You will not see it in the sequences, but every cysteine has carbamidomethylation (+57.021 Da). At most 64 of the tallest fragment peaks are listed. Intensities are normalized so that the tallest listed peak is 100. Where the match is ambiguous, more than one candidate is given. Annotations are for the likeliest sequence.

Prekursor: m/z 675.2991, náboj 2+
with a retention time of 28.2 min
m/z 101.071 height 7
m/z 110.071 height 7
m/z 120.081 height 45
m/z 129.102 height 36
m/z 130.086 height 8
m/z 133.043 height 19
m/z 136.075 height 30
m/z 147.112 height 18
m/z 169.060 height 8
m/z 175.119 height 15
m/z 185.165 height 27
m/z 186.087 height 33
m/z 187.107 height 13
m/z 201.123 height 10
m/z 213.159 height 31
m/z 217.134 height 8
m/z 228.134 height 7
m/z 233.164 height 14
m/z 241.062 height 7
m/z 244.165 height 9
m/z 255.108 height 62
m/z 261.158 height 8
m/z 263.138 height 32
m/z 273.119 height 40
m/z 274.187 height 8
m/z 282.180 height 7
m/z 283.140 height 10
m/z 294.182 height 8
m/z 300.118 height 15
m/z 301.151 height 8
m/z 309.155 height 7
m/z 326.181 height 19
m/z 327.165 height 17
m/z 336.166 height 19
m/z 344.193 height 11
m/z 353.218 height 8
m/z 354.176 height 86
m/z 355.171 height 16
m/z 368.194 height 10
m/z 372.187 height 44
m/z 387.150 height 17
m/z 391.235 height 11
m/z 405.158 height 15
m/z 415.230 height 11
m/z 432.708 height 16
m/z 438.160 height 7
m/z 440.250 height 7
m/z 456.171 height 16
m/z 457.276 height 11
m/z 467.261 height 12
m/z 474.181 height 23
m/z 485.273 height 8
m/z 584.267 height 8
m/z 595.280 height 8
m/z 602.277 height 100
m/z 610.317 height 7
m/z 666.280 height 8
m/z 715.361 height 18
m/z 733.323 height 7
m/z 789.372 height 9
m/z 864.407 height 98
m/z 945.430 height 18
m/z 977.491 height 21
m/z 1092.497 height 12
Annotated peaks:
m/z 101.071: imm Q
m/z 120.081: imm F
m/z 129.102: y_1-18
m/z 130.086: y_1-17
m/z 133.043: a_1
m/z 136.075: imm Y
m/z 147.112: y_1
m/z 294.182: y_2
m/z 387.150: b_3-18
m/z 405.158: b_3
m/z 595.280: y_10^2+
m/z 610.317: y_5
m/z 945.430: y_8
m/z 1092.497: y_9
ID: CPFGYDSQTFK (confidence 99%)
Molecular formula: C61H84N14O19S | Calculated monoisotopic mass: 1348.5758 Da | Precursor mass error: +5.8 ppm | Backbone bonds with an ion: 6 of 10 | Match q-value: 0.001 | Neutral mass: 1348.584 Da

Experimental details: Sample organism: Arabidopsis thaliana. Sample details: material: anthers; time: flower stage 12-15; genotype: QQS overexpression (35S:QQS-Flag); extract: anti-FLAG immunoprecipitation. Digestion of the proteins employed trypsin. Mass spectrometer: LTQ. Fragmentation method: HCD.